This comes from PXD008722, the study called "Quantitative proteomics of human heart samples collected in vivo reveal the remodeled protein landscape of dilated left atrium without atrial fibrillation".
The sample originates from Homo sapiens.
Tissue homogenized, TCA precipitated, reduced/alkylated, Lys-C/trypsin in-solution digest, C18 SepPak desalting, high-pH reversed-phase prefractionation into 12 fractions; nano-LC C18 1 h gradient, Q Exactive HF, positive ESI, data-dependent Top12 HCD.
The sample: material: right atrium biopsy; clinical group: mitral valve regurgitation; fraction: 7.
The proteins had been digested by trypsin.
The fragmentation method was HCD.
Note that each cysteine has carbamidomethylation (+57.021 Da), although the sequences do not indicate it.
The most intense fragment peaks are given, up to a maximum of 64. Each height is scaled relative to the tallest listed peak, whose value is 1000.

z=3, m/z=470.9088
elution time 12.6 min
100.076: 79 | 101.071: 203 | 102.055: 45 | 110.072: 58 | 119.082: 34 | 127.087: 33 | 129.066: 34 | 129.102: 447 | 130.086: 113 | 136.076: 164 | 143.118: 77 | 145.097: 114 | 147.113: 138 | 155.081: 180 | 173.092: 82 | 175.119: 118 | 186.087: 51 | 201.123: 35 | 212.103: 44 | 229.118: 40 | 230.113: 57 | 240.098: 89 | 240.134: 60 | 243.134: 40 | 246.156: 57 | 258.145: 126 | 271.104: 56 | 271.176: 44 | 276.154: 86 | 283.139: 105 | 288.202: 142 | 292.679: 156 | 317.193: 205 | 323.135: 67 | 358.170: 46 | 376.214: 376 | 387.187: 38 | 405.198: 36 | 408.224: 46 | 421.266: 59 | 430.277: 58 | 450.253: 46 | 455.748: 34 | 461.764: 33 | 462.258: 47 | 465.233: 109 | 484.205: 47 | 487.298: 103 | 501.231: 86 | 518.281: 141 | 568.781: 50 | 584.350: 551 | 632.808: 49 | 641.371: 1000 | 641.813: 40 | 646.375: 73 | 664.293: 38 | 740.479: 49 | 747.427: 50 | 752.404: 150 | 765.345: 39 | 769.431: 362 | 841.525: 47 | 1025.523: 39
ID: KEQDYTKLEEK
Est. probability: 99%
PTMs: none
Elemental formula: C61H99N15O23
Monoisotopic mass: 1409.7038 Da
Matched intensity: 31%
Bond coverage: 10 of 10
Protein: Early endosome antigen 1 (EEA1, Q15075)
Location: 314-324
Observed mass: 1409.705 Da
Fragment matches: 101.071 is Q immonium | 102.055 is E immonium | 129.102 is y1-H2O | 130.086 is y1-NH3 | 136.076 is Y immonium | 147.113 is y1 | 240.134 is b2-H2O | 258.145 is b2 | 276.154 is y2 | 387.187 is y3-H2O | 405.198 is y3 | 455.748 is y7²⁺ | 465.233 is prec-NH3³⁺ | 484.205 is b4-NH3 | 501.231 is b4 | 518.281 is y4 | 568.781 is y9-NH3²⁺ | 632.808 is b10²⁺ | 641.813 is y10²⁺ | 646.375 is y5 | 664.293 is b5 | 747.427 is y6 | 765.345 is b6 | 1025.523 is y8